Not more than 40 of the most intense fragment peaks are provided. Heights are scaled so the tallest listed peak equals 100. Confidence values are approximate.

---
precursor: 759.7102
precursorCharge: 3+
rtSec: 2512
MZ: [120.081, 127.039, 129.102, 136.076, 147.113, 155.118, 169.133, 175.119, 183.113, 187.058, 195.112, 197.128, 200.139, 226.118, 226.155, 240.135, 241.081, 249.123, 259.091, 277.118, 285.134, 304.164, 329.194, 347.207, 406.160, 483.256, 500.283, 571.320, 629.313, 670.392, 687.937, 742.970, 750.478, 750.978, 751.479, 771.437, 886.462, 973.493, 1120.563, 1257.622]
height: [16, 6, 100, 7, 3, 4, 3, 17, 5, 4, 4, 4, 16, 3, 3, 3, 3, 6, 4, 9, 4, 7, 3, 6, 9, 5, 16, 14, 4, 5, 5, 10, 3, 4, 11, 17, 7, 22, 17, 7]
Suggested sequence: AKFEEINSTHFSDTVAPVER
P(correct): 99%
Runners-up: -
Mods: none
Precursor mass error: +0.6 ppm
Precursor neutral mass: 2276.109 Da
Peak assignments: 973.49: y9; 175.12: y1; 771.44: y7; 1120.56: y10; 200.14: b2; 500.28: y4; 120.08: imm. F; 571.32: y5; 277.12: internal FE; 406.16: internal FEE; 1257.62: y11; 304.16: y2; 886.46: y8; 347.21: b3; 249.12: internal FE-CO; 483.26: y4-NH3; 670.39: y6; 183.11: b2-NH3; 629.31: y11(2+); 197.13: internal PV; 285.13: internal HF; 259.09: internal EE; 329.19: b3-H2O; 241.08: internal EE-H2O; 169.13: internal PV-CO

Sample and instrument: Proteolysis was carried out with trypsin. Instrument: Q Exactive, HCD.